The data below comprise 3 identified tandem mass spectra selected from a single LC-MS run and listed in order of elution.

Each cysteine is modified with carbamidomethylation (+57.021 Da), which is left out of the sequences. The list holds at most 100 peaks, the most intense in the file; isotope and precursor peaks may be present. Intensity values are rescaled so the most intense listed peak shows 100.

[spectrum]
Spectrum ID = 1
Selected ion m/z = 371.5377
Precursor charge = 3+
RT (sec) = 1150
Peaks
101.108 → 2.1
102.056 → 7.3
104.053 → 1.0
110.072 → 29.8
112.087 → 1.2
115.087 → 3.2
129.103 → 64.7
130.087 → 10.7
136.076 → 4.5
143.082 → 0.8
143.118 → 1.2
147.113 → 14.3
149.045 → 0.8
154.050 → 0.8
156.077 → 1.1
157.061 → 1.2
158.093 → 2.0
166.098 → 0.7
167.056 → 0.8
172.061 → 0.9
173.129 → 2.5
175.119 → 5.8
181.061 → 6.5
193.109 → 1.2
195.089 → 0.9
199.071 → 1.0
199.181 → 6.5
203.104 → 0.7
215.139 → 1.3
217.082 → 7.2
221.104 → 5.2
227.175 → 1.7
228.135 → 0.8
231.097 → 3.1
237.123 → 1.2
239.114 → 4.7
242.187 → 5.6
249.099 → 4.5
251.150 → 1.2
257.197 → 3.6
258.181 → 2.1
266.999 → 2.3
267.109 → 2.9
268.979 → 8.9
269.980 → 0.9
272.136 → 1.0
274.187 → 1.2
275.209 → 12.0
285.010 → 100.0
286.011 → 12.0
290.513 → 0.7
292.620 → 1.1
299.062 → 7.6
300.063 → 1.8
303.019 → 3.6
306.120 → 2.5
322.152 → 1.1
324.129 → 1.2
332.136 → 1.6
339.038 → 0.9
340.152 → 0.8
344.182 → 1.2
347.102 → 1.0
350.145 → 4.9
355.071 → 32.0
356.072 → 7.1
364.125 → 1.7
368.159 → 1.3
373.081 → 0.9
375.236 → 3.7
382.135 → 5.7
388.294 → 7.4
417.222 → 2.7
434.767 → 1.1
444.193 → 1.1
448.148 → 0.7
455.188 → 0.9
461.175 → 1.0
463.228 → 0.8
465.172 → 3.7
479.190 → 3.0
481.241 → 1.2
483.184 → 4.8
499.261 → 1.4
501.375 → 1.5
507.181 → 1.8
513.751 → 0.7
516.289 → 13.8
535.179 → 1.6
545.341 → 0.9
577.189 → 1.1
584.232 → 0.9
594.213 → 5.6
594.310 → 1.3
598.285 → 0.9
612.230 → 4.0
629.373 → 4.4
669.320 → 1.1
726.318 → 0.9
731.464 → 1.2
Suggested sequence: DEHTELLKK (confident)
Intensity explained: 39% | Residues the ladder does not order: D1-E2
Fragment assignments: 129.10 y1-H2O, 110.07 H immonium, 147.11 y1, 275.21 y2, 130.09 y1-NH3, 388.29 y3, 102.06 E immonium, 217.08 a2, 382.14 b3, 594.21 b5-H2O, 350.15 internal EHT-H2O, 483.18 b4, 612.23 b5, 465.17 b4-H2O, 257.20 y2-H2O, 258.18 y2-NH3, 101.11 K immonium, 364.13 b3-H2O, 501.38 y4, 368.16 internal EHT, 344.18 internal TEL, 731.46 y6, 481.24 internal HTEL, 434.77 y7 2+, 584.23 a5, 455.19 a4

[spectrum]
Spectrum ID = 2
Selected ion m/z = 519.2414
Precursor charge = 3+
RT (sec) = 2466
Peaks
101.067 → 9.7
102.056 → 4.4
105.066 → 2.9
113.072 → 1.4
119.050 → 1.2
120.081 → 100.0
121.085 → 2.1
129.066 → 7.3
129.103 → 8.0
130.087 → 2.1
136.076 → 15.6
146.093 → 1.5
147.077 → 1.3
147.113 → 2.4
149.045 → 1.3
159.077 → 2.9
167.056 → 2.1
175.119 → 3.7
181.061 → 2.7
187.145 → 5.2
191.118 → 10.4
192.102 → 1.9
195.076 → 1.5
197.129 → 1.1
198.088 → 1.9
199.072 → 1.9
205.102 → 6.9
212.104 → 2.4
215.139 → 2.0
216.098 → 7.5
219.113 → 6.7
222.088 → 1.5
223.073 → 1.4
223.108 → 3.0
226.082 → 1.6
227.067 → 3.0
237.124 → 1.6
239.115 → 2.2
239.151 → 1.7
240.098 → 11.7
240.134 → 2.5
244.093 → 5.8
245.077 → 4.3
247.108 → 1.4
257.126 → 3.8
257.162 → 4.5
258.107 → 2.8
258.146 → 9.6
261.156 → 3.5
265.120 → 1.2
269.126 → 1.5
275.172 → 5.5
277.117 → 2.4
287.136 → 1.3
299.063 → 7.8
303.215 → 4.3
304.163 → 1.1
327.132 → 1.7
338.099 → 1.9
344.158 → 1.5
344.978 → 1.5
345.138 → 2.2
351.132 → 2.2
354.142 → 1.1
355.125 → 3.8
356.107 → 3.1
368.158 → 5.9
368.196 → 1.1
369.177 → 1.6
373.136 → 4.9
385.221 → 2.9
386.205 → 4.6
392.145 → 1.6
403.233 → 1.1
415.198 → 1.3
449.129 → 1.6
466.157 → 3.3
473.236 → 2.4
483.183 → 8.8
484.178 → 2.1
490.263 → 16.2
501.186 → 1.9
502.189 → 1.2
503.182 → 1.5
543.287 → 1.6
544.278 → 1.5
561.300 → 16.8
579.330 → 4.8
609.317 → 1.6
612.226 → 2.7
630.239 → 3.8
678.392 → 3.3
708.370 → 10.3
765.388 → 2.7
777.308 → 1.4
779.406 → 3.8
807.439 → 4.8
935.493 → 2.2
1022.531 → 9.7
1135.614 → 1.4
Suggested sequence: EQQDEFAFASQQK (confident)
Intensity explained: 64% | Residues the ladder does not order: E1-Q2, Q3-E5
Fragment assignments: 120.08 F immonium, 561.30 y5, 490.26 y4, 240.10 b2-H2O, 191.12 internal FA-CO, 708.37 y6, 258.15 y2-NH3, 483.18 b4-H2O, 129.10 y1-H2O, 216.10 internal SQ, 219.11 internal FA, 368.16 b3-H2O, 244.09 internal QD, 275.17 y2, 373.14 internal QDE, 386.21 y3-NH3, 257.16 y2-H2O, 102.06 a1, 245.08 internal DE, 257.13 internal QQ, 355.13 internal QDE-H2O, 630.24 b5, 779.41 y7, 227.07 internal DE-H2O, 385.22 y3-H2O, 258.11 b2, 612.23 b5-H2O, 147.11 y1, 277.12 internal EF, 473.24 y4-NH3, 121.09 F immonium isotope, 130.09 y1-NH3, 198.09 internal SQ-H2O, 237.12 y4-NH3 2+, 543.29 y5-H2O, 392.15 internal DEF, 269.13 internal ASQ-H2O, 344.16 internal SQQ, 544.28 y5-NH3, 777.31 b6, 415.20 internal ASQQ, 287.14 internal ASQ, 403.23 y3
Probably co-isolated: ASYTLSQEVFEKR, 3+, precursor 519.94. Ions: 159.08 b2, 175.12 y1, 303.22 y2, 579.33 y4, 678.39 y5, 807.44 y6, 935.49 y7, 1022.53 y8, 1135.61 y9

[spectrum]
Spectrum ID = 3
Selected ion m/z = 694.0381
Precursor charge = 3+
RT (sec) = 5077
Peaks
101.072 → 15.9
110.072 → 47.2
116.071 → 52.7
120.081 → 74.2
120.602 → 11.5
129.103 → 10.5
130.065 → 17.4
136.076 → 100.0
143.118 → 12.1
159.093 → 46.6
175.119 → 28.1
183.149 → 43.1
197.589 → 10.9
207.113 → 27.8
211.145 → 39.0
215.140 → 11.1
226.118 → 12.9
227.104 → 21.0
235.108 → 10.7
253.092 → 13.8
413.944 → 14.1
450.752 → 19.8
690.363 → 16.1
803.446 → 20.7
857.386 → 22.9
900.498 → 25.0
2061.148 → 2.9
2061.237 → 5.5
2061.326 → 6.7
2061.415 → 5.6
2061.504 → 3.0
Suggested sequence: SFADALHDPLIPLELICR (fairly confident)
Intensity explained: 39% | Residues the ladder does not order: S1-F2, A3-D8, P9-I11, E14-C17
Fragment assignments: 120.08 F immonium, 110.07 H immonium, 175.12 y1, 207.11 a2, 900.50 y7, 857.39 b8, 803.45 y6, 450.75 y7 2+, 690.36 y5, 235.11 b2

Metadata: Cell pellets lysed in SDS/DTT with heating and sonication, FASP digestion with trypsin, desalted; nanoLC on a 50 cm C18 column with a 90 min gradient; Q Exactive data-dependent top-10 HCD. Recorded for this sample: material: cell pellet. Digestion enzyme: trypsin. Acquired on Q Exactive.